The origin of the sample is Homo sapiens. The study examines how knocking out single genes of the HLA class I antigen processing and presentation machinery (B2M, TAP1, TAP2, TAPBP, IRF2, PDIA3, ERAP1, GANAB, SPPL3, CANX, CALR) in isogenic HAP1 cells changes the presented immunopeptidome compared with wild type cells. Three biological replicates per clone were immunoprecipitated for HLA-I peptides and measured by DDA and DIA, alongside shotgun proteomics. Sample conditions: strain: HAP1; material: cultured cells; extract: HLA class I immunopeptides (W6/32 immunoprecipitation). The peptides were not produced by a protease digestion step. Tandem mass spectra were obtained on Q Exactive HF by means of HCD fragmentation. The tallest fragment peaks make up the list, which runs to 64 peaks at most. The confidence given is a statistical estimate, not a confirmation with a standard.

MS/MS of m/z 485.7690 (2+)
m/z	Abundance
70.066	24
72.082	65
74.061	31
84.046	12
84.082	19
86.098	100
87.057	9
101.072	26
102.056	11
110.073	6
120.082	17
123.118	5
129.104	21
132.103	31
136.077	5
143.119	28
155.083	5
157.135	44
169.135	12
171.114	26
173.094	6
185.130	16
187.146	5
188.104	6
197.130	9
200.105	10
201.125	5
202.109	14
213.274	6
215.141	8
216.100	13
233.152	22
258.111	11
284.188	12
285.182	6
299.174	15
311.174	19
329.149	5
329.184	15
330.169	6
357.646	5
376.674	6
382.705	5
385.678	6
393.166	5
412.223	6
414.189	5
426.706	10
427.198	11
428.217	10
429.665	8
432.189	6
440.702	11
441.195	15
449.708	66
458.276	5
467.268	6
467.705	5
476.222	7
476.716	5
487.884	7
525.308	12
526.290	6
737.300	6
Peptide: VAQEPVNTL
Match confidence: confident
Monoisotopic mass: 969.5131 Da
Error: +10.6 ppm
Explained intensity: 52%
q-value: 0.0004
Protein's organism: Homo sapiens
Measured neutral mass: 969.523 Da
Order not fixed by the main ion series: V1-A2, P5-N7
Fragment matches: 132.103 y1; 233.152 y2; 171.114 b2; 299.174 b3; 428.217 b4; 215.141 y2-18; 329.184 y3-18; 330.169 y3-17; 525.308 y5-18; 526.290 y5-17; 143.119 a2; 311.174 PVN internal; 329.149 AQE internal; 412.223 PVNT internal; 70.066 P immonium; 72.082 V immonium; 74.061 T immonium; 84.046 E-18 immonium; 86.098 L/I immonium; 87.057 N immonium; 101.072 Q immonium; 102.056 E immonium